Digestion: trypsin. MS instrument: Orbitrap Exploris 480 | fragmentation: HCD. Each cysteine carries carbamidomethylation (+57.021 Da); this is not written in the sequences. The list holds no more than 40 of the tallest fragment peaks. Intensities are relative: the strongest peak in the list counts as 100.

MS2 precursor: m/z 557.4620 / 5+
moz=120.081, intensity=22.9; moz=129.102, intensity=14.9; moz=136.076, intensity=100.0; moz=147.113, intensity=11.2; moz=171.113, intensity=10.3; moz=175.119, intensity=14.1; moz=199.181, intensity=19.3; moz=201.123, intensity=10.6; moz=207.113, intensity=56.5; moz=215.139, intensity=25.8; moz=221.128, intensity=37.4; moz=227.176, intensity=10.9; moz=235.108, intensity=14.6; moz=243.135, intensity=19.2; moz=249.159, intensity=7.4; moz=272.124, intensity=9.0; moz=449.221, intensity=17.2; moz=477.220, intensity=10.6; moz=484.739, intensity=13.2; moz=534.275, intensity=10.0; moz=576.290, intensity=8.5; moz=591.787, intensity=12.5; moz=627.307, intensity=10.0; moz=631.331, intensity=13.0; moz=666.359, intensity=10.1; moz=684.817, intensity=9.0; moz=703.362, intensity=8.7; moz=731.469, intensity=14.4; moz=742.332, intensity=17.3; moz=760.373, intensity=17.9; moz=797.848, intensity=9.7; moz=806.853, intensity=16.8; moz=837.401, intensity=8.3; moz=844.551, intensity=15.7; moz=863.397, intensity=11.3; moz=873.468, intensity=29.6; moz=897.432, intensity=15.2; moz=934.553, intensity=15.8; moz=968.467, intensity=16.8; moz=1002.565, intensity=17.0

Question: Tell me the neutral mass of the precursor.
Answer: 2782.274 Da [(m/z − 1.00728) × 5].

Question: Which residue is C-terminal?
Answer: It is arginine (R).

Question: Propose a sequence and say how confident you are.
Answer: AYTFPHNQVLEDDADVAHEAHTFR
Chance of being right: 0.99

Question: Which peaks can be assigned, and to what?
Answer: 120.081 = Imm-F | 136.076 = Imm-Y | 171.113 = int(VA) | 175.119 = y1 | 207.113 = a2 | 215.139 = int(LE-CO) | 235.108 = b2 | 243.135 = int(LE) | 449.221 = y7++ | 477.220 = int(PHNQ) | 484.739 = y8++ | 534.275 = y9++ | 576.290 = int(PHNQV) | 591.787 = y10++ | 627.307 = y11++ | 631.331 = y5 | 684.817 = y12++ | 742.332 = y13++ | 760.373 = y6 | 797.848 = y14-H2O++ | 806.853 = y14++ | 863.397 = y15++ | 897.432 = y7 | 968.467 = y8

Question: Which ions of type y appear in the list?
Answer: y1, y5, y6, y7, y8, y9, y10, y11, y12, y13, y14 and y15.